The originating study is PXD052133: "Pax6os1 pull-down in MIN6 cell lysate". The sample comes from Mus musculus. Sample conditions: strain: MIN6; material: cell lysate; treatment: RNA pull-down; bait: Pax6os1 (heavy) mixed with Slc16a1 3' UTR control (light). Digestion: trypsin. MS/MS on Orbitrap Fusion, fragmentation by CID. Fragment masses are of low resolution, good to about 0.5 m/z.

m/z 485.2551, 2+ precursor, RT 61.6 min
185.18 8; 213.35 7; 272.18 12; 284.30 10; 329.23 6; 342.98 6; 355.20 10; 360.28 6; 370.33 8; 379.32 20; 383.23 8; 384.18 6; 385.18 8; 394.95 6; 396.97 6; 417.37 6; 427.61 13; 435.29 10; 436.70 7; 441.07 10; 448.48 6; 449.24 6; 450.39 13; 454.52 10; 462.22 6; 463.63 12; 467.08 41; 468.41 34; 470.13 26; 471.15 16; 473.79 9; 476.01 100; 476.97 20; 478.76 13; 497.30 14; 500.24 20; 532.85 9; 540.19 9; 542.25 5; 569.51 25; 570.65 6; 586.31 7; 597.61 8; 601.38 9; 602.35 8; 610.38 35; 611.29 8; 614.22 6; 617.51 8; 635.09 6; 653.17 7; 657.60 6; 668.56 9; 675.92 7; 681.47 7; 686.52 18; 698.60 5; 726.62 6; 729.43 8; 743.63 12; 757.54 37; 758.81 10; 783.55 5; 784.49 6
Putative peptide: ADDVVWVR[Label:13C(6)15N(4)] (confidence 0.99)
Modifications: a heavy SILAC label on R8; Theoretical neutral mass: 968.4955 Da; Precursor error: +0.2 ppm; Matched intensity: 29%; Bond coverage: 6 of 7; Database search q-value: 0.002; Precursor neutral mass: 968.496 Da
Fragment annotation:
185.18 8 <y1>; 213.35 7 <none>; 272.18 12 <none>; 284.30 10 <y2>; 329.23 6 <none>; 342.98 6 <none>; 355.20 10 <none>; 360.28 6 <none>; 370.33 8 <none>; 379.32 20 <none>; 383.23 8 <b4-H2O>; 384.18 6 <none>; 385.18 8 <none>; 394.95 6 <none>; 396.97 6 <none>; 417.37 6 <none>; 427.61 13 <none>; 435.29 10 <none>; 436.70 7 <none>; 441.07 10 <none>; 448.48 6 <none>; 449.24 6 <none>; 450.39 13 <none>; 454.52 10 <none>; 462.22 6 <none>; 463.63 12 <none>; 467.08 41 <none>; 468.41 34 <none>; 470.13 26 <y3>; 471.15 16 <none>; 473.79 9 <none>; 476.01 100 <precursor-H2O²⁺>; 476.97 20 <none>; 478.76 13 <none>; 497.30 14 <none>; 500.24 20 <b5>; 532.85 9 <none>; 540.19 9 <none>; 542.25 5 <none>; 569.51 25 <y4>; 570.65 6 <y4 isotope>; 586.31 7 <none>; 597.61 8 <none>; 601.38 9 <none>; 602.35 8 <none>; 610.38 35 <none>; 611.29 8 <none>; 614.22 6 <none>; 617.51 8 <none>; 635.09 6 <none>; 653.17 7 <none>; 657.60 6 <none>; 668.56 9 <y5>; 675.92 7 <none>; 681.47 7 <none>; 686.52 18 <b6>; 698.60 5 <none>; 726.62 6 <none>; 729.43 8 <none>; 743.63 12 <none>; 757.54 37 <none>; 758.81 10 <none>; 783.55 5 <y6>; 784.49 6 <none>